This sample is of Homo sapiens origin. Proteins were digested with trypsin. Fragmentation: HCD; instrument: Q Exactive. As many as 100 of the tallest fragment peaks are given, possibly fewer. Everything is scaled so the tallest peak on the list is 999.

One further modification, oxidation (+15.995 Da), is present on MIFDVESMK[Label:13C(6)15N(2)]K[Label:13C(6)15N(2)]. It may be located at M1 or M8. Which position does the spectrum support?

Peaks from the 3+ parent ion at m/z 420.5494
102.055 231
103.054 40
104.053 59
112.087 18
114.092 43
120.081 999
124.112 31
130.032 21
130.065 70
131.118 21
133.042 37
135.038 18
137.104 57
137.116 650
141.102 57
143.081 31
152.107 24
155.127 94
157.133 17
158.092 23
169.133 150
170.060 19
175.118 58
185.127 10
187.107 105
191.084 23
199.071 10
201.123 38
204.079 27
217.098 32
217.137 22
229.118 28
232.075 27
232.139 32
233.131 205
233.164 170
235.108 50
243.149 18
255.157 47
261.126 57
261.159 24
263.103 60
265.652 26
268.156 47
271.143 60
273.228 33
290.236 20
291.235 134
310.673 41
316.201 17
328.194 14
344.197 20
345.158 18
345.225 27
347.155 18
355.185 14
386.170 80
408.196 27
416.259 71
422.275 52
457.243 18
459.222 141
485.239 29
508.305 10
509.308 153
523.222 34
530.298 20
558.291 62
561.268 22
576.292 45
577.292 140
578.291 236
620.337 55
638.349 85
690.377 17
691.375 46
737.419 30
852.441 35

The site is M1, and the peptide is written M[Oxidation]IFDVESMK[Label:13C(6)15N(2)]K[Label:13C(6)15N(2)]. The ions b2+ at 261.126, y4+ at 509.308 and y5+ at 638.349 fit M1 and not M8.

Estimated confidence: 0.99
Annotation:
Imm-F	120.081
y1-H2O+	137.116
Imm-E	102.055
a2+	233.131
y4+	509.308
b4-CH4SO+	459.222
y2+	291.235
y1+	155.127
y5+	638.349
b5-CH4SO+	558.291
Imm-M	104.053
b2+	261.126
y5-H2O+	620.337
y3+	422.275
y4++	255.157
y5-H2O++	310.673
y7+	852.441
b4+	523.222
y6+	737.419
b3+	408.196
b3-CH4SO+	344.197